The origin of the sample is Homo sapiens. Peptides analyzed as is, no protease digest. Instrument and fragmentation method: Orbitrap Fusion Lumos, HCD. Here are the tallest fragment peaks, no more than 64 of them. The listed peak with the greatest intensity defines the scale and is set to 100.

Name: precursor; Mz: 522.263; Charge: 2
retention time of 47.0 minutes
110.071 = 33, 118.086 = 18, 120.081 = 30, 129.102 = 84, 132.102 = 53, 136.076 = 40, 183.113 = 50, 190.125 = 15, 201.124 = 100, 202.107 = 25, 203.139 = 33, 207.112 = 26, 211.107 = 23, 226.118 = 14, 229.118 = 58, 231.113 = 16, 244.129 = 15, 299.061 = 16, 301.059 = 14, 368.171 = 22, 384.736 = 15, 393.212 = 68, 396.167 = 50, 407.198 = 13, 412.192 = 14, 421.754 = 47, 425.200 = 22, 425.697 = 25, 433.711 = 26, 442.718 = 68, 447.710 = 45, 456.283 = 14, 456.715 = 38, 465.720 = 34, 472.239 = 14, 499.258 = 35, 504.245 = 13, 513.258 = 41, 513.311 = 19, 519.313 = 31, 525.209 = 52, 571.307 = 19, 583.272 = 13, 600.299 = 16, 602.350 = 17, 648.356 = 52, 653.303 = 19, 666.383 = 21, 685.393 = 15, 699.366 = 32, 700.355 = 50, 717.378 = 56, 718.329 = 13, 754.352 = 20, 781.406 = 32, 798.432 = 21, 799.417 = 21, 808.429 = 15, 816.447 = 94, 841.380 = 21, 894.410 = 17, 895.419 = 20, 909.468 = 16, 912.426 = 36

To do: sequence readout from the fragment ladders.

The neutral mass of the precursor (m/z 522.263, 2+) is 1042.511 Da.

y fragments, read from the C-terminus, starting with one water and one proton (19.018):
y1 132.102: +113.084 = L/I
y2 203.139: +71.037 = A
y(n) 519.313: +316.174 = an unassigned stretch
y(n) 648.356: +129.043 = E
Intact peptide (MH+) less the final y ion: 395.16 = an unassigned stretch

Reading from the N-terminal end, the b series starts at a proton (1.007):
b(n) 396.167: +395.160 = an unassigned stretch
b(n) 525.209: +129.042 = E
b(n) 653.303: +128.094 = K
b(n) 754.352: +101.049 = T
b(n) 841.380: +87.028 = S
b(n) 912.426: +71.046 = A
Delta mass, final b ion to full peptide (MH+ minus water): 113.08 = L/I

Combined: (395.160 Da)EKTSAL. These steps give only the mass of each gap. Leu and Ile weigh the same, so both are written L.

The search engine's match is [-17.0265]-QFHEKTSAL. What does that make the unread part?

- [-17.0265]-QFH: calculated 395.159, observed 395.160
Whole peptide: calculated 1042.508 Da, measured 1042.511.

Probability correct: 99%
Fragment annotation: [(393.212, "y7++"), (132.102, "y1"), (525.209, "b4"), (648.356, "y6"), (396.167, "b3"), (447.710, "b8-H2O++"), (513.258, "p-H2O++"), (456.715, "b8++"), (912.426, "b8"), (110.071, "immonium H"), (203.139, "y2"), (519.313, "y5"), (120.081, "immonium F"), (368.171, "a3"), (841.380, "b7"), (754.352, "b6"), (653.303, "b5"), (894.410, "b8-H2O"), (231.113, "a2"), (412.192, "b7-H2O++")]